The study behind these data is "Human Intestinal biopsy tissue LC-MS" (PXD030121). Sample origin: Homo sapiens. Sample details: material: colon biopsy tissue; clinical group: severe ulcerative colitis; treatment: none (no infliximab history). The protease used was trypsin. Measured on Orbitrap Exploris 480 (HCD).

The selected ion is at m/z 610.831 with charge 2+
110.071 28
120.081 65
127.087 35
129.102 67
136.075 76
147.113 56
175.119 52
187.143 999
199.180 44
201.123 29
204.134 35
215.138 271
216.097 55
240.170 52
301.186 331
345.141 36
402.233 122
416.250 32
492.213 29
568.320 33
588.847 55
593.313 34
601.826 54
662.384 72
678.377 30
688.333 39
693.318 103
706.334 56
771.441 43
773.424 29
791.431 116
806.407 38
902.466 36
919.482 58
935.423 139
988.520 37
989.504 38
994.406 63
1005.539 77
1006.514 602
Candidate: TISQEFLTPGK (0.99)
Monoisotopic mass: 1219.6449 Da
Cleavages seen: 9 of 10
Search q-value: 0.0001
Source protein: Nexilin (NEXN, Q0ZGT2)
Location: 363-373
Assigned peaks:
- immonium F, 120.081
- y1-H2O, 129.102
- y1, 147.113
- a2, 187.143
- IS internal, 201.123
- y2, 204.134
- b2, 215.138
- SQ internal, 216.097
- y3, 301.186
- SQE internal, 345.141
- y4, 402.233
- precursor-H2O++, 601.826
- y6, 662.384
- b6-H2O, 688.333
- b6, 706.334
- y7-H2O, 773.424
- y7, 791.431
- b8-H2O, 902.466
- y8, 919.482
- y9-H2O, 988.520
- y9-NH3, 989.504
- y9, 1006.514